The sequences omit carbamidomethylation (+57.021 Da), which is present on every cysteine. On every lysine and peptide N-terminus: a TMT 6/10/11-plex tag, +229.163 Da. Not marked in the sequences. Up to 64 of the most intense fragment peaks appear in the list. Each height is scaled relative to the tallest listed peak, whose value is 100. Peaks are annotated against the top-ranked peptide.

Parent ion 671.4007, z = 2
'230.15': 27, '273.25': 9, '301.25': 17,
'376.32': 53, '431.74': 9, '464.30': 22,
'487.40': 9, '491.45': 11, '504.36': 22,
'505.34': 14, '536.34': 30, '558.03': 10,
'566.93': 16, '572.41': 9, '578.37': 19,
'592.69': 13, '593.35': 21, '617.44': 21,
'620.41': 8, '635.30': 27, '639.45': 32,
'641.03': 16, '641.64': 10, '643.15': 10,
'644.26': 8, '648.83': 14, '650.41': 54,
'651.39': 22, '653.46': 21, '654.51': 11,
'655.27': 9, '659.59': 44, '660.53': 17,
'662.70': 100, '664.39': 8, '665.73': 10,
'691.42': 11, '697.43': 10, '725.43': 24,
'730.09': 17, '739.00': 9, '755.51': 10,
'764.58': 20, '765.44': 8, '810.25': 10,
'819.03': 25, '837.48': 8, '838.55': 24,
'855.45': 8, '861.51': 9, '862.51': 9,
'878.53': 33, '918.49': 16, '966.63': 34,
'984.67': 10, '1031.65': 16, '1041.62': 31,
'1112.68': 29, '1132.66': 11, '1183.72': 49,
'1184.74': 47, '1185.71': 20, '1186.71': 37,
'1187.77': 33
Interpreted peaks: 376.32 -> y1+ +K, 504.36 -> y2+ +Q, 617.44 -> y3+ +L, 764.58 -> y4+ +F, 878.53 -> y5+ +N, 1041.62 -> y6+ +Y, 301.25 -> b1+ +A, 464.30 -> b2+ +Y, 578.37 -> b3+ +N, 725.43 -> b4+ +F, 838.55 -> b5+ +L, 966.63 -> b6+ +Q, 861.51 -> y5-NH3+, 273.25 -> a1+, 697.43 -> a4+, 662.70 -> precursor-H2O++, 765.44 -> y4+ iso1
Sequence: AYNFLQK [0.99]
Mods: only the fixed ones | Calculated mass: 1340.7858 Da | Matched intensity: 34% | Bonds covered: 6 of 6 | Neutral mass: 1340.787 Da | Order taken from the database: none

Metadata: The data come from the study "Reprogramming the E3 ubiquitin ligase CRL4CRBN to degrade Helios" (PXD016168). Material from Homo sapiens was analysed. Conditions of this sample: run type: fraction series; strain: Jurkat; material: cells; health: T-cell acute lymphoblastic leukemia cell line; time: 4 hours; tmt channels: vehicle (DMSO) x3, ALV1 1 µM, ALV2 1 µM; fraction: 19. Proteins were proteolysed with trypsin. The measurements used Orbitrap Fusion Lumos as the mass spectrometer and CID for fragmentation. Fragment tolerance: 0.5 m/z.